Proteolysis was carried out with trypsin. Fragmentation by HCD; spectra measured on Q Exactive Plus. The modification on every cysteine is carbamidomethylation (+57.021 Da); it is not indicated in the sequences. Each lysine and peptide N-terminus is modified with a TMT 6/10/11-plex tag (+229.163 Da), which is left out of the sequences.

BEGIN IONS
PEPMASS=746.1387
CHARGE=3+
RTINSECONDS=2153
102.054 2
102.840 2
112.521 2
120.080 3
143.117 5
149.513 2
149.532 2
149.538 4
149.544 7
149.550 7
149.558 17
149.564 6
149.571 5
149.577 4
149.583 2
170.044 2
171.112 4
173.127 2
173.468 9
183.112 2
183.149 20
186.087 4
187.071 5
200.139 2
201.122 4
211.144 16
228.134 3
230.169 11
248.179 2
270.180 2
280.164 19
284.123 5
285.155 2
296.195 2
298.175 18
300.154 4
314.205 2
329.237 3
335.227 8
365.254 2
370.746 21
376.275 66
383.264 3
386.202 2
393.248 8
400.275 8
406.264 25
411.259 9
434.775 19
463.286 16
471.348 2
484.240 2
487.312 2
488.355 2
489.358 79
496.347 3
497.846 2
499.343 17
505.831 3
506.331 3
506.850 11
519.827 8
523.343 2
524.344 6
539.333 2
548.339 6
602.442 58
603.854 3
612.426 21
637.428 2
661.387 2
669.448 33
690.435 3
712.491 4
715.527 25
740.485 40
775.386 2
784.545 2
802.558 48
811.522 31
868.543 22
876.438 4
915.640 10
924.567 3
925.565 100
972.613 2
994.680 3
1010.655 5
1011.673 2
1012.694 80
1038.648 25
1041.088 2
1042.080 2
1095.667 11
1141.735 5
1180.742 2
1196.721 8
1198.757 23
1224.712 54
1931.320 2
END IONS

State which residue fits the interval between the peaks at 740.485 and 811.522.
Between the peaks lies a gap of 71.037, matching alanine (A), for which the residue mass is 71.037.

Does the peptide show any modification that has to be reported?
Yes, the peptide bears deamidation on Q12.

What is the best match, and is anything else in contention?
{"VAVLGAAGGIGQ(+0.98)PLSLLLK": "99%"}

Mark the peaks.
internal AV-CO: 143.117
internal AV: 171.112
internal LS-CO: 173.127
internal LS-H2O: 183.112
internal PL-CO: 183.149
internal AGG: 186.087
internal GQ(+0.98): 187.071
internal LS: 201.122
internal PL: 211.144
internal GGI: 228.134
intact tag: 230.169
internal VLG: 270.180
internal PLS-H2O: 280.164
internal GQ(+0.98)P: 284.123
internal GGIG: 285.155
internal LSL-H2O: 296.195
internal PLS: 298.175
internal IGQ(+0.98): 300.154
internal LSL: 314.205
b1+: 329.237
y1+: 376.275
b2+: 400.275
internal PLSL: 411.259
a3+: 471.348
y2+: 489.358
y7-H2O++: 497.846
b3+: 499.343
y7++: 506.850
internal PLSLL: 524.344
y3+: 602.442
b4+: 612.426
internal PLSLLL: 637.428
b5+: 669.448
a6+: 712.491
y4+: 715.527
b6+: 740.485
y5-H2O+: 784.545
y5+: 802.558
b7+: 811.522
b8+: 868.543
y6+: 915.640
b9+: 925.565
y7-H2O+: 994.680
a10+: 1010.655
y7+: 1012.694
b10+: 1038.648
b11+: 1095.667
y8+: 1141.735
y9-H2O+: 1180.742
a12+: 1196.721
y9+: 1198.757
b12+: 1224.712

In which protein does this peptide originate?
Malate dehydrogenase (CTHT_0032190, G0S4Z3, Chaetomium thermophilum), residues 22 to 40.

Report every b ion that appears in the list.
b1, b2, b3, b4, b5, b6, b7, b8, b9, b10, b11 and b12.